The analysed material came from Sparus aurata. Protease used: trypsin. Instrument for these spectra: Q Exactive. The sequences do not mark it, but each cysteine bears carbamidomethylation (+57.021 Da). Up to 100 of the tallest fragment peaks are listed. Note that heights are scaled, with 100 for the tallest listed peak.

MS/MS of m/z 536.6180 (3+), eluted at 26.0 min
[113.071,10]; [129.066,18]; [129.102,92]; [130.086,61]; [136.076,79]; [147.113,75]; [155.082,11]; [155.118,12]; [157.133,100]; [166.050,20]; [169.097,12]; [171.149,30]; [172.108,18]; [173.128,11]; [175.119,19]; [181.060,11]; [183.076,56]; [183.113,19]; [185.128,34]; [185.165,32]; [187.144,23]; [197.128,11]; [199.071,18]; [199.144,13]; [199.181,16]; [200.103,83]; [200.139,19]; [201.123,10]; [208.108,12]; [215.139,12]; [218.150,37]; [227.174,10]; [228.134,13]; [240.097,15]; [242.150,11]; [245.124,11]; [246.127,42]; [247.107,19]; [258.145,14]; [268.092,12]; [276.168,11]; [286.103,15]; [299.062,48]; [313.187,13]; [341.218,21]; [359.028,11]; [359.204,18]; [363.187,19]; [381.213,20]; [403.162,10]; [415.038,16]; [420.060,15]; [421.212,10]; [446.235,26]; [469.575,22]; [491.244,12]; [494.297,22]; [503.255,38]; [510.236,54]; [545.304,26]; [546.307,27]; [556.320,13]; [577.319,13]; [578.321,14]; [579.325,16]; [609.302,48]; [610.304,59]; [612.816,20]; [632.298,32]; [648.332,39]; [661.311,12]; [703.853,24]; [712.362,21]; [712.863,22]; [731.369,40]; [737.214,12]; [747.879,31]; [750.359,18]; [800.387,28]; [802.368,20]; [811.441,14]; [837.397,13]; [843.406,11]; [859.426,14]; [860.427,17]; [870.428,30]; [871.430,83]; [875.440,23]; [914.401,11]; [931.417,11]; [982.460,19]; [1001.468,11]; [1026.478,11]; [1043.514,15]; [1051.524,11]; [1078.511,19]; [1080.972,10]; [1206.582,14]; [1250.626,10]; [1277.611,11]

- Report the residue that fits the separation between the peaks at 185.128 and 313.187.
  They sit 128.059 apart, and that matches glutamine (Q) (residue mass 128.059).

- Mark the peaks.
  y_1-H2O 129.102; y_1-NH3 130.086; immonium Y 136.076; y_1 147.113; a_2 157.133; b_2 185.128; y_2-H2O 200.139; y_2-NH3 201.123; y_2 218.150; b_3 313.187; y_3 381.213; y_4 494.297; y_10^2 612.816; y_11^2 648.332; y_12-NH3^2 703.853; y_12^2 712.362; y_12^2 isotope 712.863; b_13^2 731.369; y_13^2 747.879

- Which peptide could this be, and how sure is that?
  LAQATQERTDLYAK (prob. 0.99)

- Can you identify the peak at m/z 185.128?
  m/z 185.128: b_2, the first 2 residues (LA), charge 1+.

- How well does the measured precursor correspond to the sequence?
  The deviation from the calculated m/z of 536.6178 is +0.4 ppm.